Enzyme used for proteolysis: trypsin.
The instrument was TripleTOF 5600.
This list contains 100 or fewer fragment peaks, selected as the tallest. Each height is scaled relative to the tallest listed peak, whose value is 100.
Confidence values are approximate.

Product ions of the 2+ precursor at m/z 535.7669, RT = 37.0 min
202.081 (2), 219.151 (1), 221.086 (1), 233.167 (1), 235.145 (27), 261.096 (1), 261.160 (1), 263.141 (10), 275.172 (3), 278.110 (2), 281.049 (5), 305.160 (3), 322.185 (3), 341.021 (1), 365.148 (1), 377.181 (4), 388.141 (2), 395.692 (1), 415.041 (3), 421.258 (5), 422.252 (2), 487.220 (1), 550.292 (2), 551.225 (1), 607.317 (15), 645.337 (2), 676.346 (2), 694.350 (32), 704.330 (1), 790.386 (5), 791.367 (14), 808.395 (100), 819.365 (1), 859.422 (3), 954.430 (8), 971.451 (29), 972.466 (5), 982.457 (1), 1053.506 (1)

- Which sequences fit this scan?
  VYNSGEVFR [firm, 99%]

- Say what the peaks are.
  808.395 y7 | 694.350 y6 | 971.451 y8 | 235.145 a2 | 607.317 y5 | 791.367 y7-NH3 | 263.141 b2 | 954.430 y8-NH3 | 421.258 y3 | 790.386 y7-H2O | 377.181 b3 | 305.160 y2-NH3 | 322.185 y2 | 278.110 internal YN | 676.346 y6-H2O | 550.292 y4 | 202.081 internal NS | 395.692 y7-H2O++

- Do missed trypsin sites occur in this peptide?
  Count: 0.

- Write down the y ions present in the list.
  y2, y3, y4, y5, y6, y7 and y8.